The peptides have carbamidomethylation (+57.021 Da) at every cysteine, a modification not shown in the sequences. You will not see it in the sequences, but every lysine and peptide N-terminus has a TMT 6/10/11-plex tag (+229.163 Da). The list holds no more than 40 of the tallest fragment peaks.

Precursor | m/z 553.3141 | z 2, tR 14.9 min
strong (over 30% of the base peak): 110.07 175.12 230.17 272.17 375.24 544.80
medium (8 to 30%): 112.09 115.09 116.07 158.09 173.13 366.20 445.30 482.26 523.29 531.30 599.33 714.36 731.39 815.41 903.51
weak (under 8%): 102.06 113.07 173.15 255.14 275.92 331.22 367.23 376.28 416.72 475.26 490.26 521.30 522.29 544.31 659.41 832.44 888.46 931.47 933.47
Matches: {"TREDTVR": "98%"}
Elemental formula: C42[13C]4H81N14[15N]O16 | Bond coverage: 5 of 6 | Neutral mass: 1104.614 Da | Order not fixed by the main ion series: R2-E3
Fragment matches: 175.12 [y1], 375.24 [y3], 490.26 [y4], 331.22 [b1], 731.39 [b4], 366.20 [b4²⁺], 832.44 [b5], 416.72 [b5²⁺], 158.09 [y1-NH3], 599.33 [b3-NH3], 714.36 [b4-NH3], 815.41 [b5-NH3], 544.31 [parent-H2O²⁺], 544.80 [parent-NH3²⁺], 102.06 [imm(E)], 112.09 [imm(R-NH3)], 230.17 [tag ion]

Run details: This one is from Mus musculus. Sample details: material: skeletal muscle. Proteins were cut into peptides with trypsin. Acquired on Q Exactive HF.